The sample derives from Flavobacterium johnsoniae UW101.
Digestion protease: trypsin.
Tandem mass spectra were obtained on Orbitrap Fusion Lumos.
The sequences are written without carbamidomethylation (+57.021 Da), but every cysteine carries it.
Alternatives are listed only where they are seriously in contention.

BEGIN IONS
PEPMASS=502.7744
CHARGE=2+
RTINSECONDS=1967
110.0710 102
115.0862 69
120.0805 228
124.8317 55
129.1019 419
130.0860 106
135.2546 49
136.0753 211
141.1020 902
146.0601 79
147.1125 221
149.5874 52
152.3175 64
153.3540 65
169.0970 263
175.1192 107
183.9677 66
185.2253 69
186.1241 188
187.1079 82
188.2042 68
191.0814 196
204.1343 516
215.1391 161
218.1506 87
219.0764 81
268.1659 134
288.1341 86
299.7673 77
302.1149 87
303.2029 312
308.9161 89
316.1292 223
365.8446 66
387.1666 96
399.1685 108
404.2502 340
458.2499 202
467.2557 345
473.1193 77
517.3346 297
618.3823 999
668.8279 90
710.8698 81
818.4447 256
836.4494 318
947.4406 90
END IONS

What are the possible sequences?
APW[Dioxidation]TLTVGK
Match probability: 0.90

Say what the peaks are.
147.1125 -> y1 +K, 204.1343 -> y2 +G, 303.2029 -> y3 +V, 404.2502 -> y4 +T, 517.3346 -> y5 +L, 618.3823 -> y6 +T, 836.4494 -> y7 +W[Dioxidation], 467.2557 -> y8++ +P, 169.0970 -> b2 +AP, 387.1666 -> b3 +W[Dioxidation], 129.1019 -> y1-H2O, 130.0860 -> y1-NH3, 186.1241 -> y2-H2O, 187.1079 -> y2-NH3, 818.4447 -> y7-H2O, 458.2499 -> y8-H2O++, 141.1020 -> a2, 215.1391 -> int. TL, 288.1341 -> int. PW[Dioxidation]-CO, 316.1292 -> int. PW[Dioxidation]

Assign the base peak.
m/z 618.3823 corresponds to y6, i.e. the last 6 residues (TLTVGK), charge 1+.

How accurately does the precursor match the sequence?
The error is +0.4 ppm, given a calculated m/z of 502.7742.

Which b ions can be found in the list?
b2 and b3.